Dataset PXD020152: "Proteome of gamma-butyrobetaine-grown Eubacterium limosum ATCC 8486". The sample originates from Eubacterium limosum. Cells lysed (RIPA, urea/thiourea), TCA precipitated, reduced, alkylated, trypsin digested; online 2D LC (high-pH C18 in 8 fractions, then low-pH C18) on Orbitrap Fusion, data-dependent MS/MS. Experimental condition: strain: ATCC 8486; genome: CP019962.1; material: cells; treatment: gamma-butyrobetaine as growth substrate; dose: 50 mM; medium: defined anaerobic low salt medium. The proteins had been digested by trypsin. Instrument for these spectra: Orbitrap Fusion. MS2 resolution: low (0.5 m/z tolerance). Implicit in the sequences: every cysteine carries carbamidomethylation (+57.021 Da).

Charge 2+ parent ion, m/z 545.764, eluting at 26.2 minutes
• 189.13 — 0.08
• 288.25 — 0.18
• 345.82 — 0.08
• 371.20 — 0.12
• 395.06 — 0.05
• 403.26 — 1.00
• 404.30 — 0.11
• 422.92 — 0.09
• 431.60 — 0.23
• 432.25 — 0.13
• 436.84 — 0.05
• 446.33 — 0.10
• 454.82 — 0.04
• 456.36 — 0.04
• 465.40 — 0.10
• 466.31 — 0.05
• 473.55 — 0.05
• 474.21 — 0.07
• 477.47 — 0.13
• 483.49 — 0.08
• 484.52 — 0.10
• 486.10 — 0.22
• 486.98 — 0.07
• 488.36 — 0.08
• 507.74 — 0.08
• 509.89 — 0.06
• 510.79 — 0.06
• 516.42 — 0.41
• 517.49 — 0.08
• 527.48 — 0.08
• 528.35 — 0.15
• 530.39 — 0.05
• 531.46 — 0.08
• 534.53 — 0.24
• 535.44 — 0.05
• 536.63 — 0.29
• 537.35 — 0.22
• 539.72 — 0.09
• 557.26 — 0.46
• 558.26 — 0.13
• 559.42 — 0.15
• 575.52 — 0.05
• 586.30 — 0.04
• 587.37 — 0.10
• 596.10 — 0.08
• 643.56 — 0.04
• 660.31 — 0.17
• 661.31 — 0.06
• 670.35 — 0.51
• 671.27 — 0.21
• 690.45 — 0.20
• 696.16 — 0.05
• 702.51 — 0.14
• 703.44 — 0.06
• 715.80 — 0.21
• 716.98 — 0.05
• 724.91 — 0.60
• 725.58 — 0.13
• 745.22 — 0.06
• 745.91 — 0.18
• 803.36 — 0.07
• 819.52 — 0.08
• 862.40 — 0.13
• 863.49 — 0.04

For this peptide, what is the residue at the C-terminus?
Arginine, symbol R.

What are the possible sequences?
EVCDAIDLR
Certainty: 0.99

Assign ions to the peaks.
y2+ (288.25), b3-H2O+ (371.20), y3+ (403.26), y3+ 13C (404.30), y4+ (516.42), y4+ 13C (517.49), b5-H2O+ (557.26), b5-H2O+ 13C (558.26), y5+ (587.37), a6+ (660.31), b6-H2O+ (670.35), b6-H2O+ 13C (671.27), y6+ (702.51), y6+ 13C (703.44), b7+ (803.36), y7+ (862.40), y7+ 13C (863.49)

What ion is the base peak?
m/z 403.26 is identified as y3+, representing the last 3 residues (DLR), charge 1+.

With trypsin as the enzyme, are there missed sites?
There are none.